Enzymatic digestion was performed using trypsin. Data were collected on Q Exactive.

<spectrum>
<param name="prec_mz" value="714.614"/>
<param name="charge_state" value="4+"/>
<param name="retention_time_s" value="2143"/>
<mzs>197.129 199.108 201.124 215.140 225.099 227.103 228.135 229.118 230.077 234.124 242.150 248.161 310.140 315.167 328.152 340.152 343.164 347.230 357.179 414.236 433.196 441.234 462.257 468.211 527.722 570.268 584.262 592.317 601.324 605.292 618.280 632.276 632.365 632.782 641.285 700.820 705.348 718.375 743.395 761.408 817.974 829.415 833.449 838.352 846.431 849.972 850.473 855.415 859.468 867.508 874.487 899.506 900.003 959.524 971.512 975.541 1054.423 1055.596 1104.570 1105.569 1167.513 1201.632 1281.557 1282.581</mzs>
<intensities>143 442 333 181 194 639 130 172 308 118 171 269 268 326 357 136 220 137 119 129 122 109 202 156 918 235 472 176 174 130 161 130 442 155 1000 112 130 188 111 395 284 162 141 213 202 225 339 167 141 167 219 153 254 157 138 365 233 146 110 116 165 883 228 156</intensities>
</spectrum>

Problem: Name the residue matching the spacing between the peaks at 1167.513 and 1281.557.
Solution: gap=114.044; residue=asparagine (N); residue mass=114.043

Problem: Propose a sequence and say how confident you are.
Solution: SHAHGQGYTDLNFIIPETIEGLDVTK (0.99)

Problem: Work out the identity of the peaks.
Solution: 248.161: y2, 347.230: y3, 462.257: y4, 632.365: y6, 761.408: y7, 874.487: y8, 975.541: y9, 1104.570: y10, 1201.632: y11, 601.324: y11²⁺, 225.099: b2, 433.196: b4, 618.280: b6, 838.352: b8, 1054.423: b10, 527.722: b10²⁺, 1167.513: b11, 584.262: b11²⁺, 1281.557: b12, 641.285: b12²⁺, 743.395: y7-H2O, 592.317: y11-H2O²⁺, 632.276: b12-H2O²⁺, 632.782: b12-NH3²⁺, 197.129: internal TI-H2O, 199.108: internal PE-CO, 201.124: internal VT, 215.140: internal TI, 227.103: internal PE, 228.135: internal LN, 229.118: internal DL, 310.140: internal PET-H2O, 328.152: internal PET, 343.164: internal DLN, 441.234: internal IPET, 1105.569: y10 13C

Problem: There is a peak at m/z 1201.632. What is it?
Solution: At m/z 1201.632: y11, corresponding to the last 11 residues (PETIEGLDVTK), charge 1+.